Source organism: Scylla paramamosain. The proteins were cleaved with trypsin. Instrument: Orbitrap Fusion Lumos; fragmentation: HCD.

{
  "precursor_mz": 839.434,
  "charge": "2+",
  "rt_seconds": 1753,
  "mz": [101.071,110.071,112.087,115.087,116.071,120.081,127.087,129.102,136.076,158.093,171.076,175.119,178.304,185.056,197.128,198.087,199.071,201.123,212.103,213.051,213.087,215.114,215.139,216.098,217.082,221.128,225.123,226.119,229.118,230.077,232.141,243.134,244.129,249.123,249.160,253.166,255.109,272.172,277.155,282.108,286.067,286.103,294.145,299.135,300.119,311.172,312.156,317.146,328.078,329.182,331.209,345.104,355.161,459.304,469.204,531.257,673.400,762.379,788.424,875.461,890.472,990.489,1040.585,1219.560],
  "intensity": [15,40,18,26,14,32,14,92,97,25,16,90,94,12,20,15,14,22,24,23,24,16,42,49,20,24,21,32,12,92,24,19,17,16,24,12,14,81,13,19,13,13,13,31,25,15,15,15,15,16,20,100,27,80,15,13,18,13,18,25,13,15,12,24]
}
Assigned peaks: 112.087 [imm. R-17] | 136.076 [imm. Y] | 158.093 [y1-17] | 175.119 [y1] | 213.051 [b2-17] | 215.114 [y2-17] | 230.077 [b2] | 232.141 [y2] | 328.078 [b3-17] | 331.209 [y3] | 345.104 [b3] | 459.304 [y4] | 673.400 [y6] | 788.424 [y7] | 1040.585 [y9-17] | 1219.560 [b10]
Shortlist: {"NDDIYLRDVDKVGR": "99%"}
PTMs: none | Molecular formula: C71H116N22O25 | Monoisotopic mass: 1676.8482 Da | Bonds covered: 8 of 13 | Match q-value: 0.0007 | Protein's organism: Scylla paramamosain